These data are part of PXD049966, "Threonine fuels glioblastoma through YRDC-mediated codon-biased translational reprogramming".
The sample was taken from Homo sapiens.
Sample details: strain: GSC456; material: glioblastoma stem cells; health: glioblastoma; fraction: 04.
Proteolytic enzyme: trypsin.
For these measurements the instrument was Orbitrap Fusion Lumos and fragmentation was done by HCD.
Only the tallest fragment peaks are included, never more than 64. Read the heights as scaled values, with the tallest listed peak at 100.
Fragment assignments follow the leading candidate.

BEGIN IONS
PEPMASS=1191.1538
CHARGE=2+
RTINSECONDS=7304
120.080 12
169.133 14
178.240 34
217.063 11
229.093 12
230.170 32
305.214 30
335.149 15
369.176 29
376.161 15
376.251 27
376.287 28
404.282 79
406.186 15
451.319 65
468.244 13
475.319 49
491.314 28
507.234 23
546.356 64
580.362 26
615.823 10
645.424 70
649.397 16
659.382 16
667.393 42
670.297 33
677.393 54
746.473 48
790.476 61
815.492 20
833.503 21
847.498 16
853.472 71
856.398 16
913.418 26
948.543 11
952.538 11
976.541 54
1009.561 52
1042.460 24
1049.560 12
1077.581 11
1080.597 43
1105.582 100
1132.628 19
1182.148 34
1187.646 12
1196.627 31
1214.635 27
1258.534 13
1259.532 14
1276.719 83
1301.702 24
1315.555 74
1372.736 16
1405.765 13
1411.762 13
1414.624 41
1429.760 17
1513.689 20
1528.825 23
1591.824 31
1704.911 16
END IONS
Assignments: 451.319 y1 | 580.362 y2 | 667.393 y3 | 853.472 y4 | 952.538 y5 | 1009.561 y6 | 1080.597 y7 | 1276.719 y9 | 1405.765 y10 | 1591.824 y12 | 1704.911 y13 | 404.282 b1 | 491.314 b2 | 677.393 b3 | 790.476 b4 | 847.498 b5 | 976.541 b6 | 1105.582 b7 | 1301.702 b9 | 1372.736 b10 | 1429.760 b11 | 1528.825 b12 | 659.382 b3-H2O | 1411.762 b11-H2O | 376.287 a1 | 649.397 a3 | 948.543 a6 | 1077.581 a7 | 1182.148 precursor-H2O 2+ | 305.214 tag ion
What it could be:
#1 (tmtpro)-VSWLGEEPVAGVWSEK(tmtpro) (confidence 0.99)
Modifications: a TMTpro tag on the N-terminus and a TMTpro tag on K16; Mass error: +0.3 ppm; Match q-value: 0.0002; Organism: Homo sapiens; Order not shown by the fragments: P8-V9